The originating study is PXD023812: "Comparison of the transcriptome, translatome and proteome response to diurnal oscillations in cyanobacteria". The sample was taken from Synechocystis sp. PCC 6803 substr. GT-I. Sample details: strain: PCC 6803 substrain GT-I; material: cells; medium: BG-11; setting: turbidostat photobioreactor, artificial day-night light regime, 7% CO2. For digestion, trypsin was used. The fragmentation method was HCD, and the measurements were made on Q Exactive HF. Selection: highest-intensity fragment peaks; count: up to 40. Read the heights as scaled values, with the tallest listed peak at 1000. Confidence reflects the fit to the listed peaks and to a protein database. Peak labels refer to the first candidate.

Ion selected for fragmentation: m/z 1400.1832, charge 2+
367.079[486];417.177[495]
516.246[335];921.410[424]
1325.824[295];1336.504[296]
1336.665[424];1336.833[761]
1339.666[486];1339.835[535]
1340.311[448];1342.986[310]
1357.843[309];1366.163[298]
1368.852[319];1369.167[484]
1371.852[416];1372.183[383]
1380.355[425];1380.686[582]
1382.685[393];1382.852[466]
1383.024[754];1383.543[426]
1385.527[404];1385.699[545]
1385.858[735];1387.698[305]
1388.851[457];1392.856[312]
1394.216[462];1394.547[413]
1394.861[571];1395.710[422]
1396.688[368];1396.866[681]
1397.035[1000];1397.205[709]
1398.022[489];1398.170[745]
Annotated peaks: none made
Sequence: unidentified
Observed mass: 2798.352 Da